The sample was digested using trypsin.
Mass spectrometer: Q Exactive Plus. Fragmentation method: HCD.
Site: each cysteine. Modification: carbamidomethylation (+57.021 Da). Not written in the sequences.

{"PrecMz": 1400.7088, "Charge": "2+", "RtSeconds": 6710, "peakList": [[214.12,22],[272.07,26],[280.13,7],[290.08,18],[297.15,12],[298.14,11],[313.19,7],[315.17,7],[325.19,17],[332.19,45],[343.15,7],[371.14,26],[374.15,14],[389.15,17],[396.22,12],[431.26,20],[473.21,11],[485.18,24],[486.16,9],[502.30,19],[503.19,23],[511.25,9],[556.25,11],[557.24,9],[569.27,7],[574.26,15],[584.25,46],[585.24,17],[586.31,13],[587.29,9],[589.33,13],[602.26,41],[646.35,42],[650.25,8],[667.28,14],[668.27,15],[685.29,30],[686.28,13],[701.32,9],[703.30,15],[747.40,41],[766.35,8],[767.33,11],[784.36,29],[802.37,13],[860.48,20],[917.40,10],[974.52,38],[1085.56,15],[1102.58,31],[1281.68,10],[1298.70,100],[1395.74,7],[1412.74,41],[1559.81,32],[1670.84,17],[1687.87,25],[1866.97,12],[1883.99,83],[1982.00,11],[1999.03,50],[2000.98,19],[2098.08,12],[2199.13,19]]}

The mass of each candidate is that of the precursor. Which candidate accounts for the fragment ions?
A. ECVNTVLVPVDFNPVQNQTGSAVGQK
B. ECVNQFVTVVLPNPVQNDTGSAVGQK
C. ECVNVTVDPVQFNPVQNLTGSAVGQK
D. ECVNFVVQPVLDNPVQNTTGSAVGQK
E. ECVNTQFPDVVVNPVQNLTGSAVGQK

C fits best. b and y ions matched in the spectrum: 11 for A, 9 for B, 24 for C, 10 for D and 14 for E.

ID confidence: 0.90
Explained peaks: y3 = 332.19, y4 = 431.26, y5 = 502.30, y6 = 589.33, y7 = 646.35, y8 = 747.40, y9 = 860.48, y10 = 974.52, y11 = 1102.58, y13 = 1298.70, y14 = 1412.74, y15 = 1559.81, y16 = 1687.87, y18 = 1883.99, y19 = 1999.03, y20 = 2098.08, y21 = 2199.13, b2 = 290.08, b3 = 389.15, b4 = 503.19, b5 = 602.26, b6 = 703.30, b7 = 802.37, b8 = 917.40, y3-NH3 = 315.17, y11-NH3 = 1085.56, y13-NH3 = 1281.68, y16-NH3 = 1670.84, y18-NH3 = 1866.97, y19-NH3 = 1982.00, b2-H2O = 272.07, b3-H2O = 371.14, b4-H2O = 485.18, b4-NH3 = 486.16, b5-H2O = 584.25, b5-NH3 = 585.24, b6-H2O = 685.29, b6-NH3 = 686.28, b7-H2O = 784.36, a5 = 574.26, internal VN = 214.12, internal VNV = 313.19, internal PVQ = 325.19, internal CVN = 374.15, internal CVNV = 473.21